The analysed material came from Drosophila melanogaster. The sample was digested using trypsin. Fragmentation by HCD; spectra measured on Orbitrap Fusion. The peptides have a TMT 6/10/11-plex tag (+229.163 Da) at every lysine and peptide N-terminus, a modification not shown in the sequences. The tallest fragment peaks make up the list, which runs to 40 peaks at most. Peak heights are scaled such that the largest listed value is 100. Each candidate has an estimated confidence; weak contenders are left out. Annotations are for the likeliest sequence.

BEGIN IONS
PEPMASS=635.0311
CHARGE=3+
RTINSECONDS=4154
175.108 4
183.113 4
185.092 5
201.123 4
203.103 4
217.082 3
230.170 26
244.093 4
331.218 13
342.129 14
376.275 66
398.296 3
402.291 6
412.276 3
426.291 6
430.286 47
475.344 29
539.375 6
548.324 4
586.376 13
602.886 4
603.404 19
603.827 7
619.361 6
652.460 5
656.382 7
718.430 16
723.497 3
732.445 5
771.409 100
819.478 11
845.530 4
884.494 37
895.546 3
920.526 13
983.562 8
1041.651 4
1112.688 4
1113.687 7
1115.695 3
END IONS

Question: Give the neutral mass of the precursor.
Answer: (m/z − 1.00728) × 3 = 1902.071 Da.

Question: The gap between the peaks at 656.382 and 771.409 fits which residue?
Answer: A difference of 115.027 is observed; it matches aspartate (D), residue mass 115.027.

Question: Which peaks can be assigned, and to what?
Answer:
376.275: y1 +K
475.344: y2 +V
603.404: y3 +Q
718.430: y4 +D
819.478: y5 +T
920.526: y6 +T
331.218: b1 +T
430.286: b2 +V
656.382: b4 +PE
771.409: b5 +D
884.494: b6 +L
983.562: b7 +V
586.376: y3-NH3
412.276: b2-H2O
402.291: a2
175.108: int(TT-CO)
183.113: int(VT-H2O)
185.092: int(TT-H2O)
201.123: int(VT)
203.103: int(TT)
217.082: int(TD)
244.093: int(DQ)
342.129: int(PED)
230.170: tag ion

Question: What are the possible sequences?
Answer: TVPEDLVTTDQVK, almost certain, 99%

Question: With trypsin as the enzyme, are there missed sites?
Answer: It has none.

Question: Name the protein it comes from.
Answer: Pre-mRNA-processing factor 19 (Prp19, Q7KLW9), residues 194 to 206.

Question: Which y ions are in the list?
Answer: y1, y2, y3, y4, y5 and y6.

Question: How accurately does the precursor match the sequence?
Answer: We calculate m/z 635.0311, so the error is 0.0 ppm.